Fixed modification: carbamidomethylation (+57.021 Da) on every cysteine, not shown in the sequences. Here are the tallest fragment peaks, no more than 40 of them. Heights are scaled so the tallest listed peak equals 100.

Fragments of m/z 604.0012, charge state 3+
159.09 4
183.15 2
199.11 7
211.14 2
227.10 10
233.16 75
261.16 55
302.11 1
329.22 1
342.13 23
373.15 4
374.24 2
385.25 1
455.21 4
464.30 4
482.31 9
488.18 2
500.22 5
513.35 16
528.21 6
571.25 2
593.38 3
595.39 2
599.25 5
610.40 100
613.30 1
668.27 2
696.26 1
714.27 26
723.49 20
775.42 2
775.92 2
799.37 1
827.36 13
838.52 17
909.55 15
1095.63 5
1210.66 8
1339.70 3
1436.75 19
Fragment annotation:
- 159.09: W immonium
- 183.15: internal LP-CO
- 199.11: internal PE-CO
- 211.14: internal LP
- 227.10: internal PE
- 233.16: a2
- 261.16: b2
- 302.11: internal DW
- 342.13: internal PED
- 373.15: internal DWA
- 374.24: b3
- 455.21: internal LPED
- 464.30: internal PPLR
- 488.18: internal DWAD
- 513.35: y4
- 528.21: internal PEDW
- 593.38: y5-NH3
- 599.25: internal PEDWA
- 610.40: y5
- 714.27: internal PEDWAD
- 723.49: y6
- 775.42: y13²⁺
- 775.92: y13²⁺ isotope
- 838.52: y7
- 909.55: y8
- 1095.63: y9
- 1210.66: y10
- 1339.70: y11
- 1436.75: y12
Proposed sequence: FLLPEDWADIPPLRK
How sure: 0.99
Other possibilities: -
Calculated monoisotopic mass: 1808.9825 Da
Mass error: -0.4 ppm
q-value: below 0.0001
Order taken from the database: F1-L2, P12-K15

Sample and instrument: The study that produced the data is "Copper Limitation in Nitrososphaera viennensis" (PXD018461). Sample source (organism): Nitrososphaera viennensis EN76. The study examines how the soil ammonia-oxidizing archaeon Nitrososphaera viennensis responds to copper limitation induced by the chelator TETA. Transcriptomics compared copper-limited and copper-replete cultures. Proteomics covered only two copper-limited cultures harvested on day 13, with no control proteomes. Sample details: strain: EN76; material: cells; treatment: copper limitation (TETA chelator); time: 13 days; extract: TRIzol protein extract. Digestion: trypsin. MS instrument: Q Exactive Plus. The software merged each recognised isotope cluster into one peak at charge 1.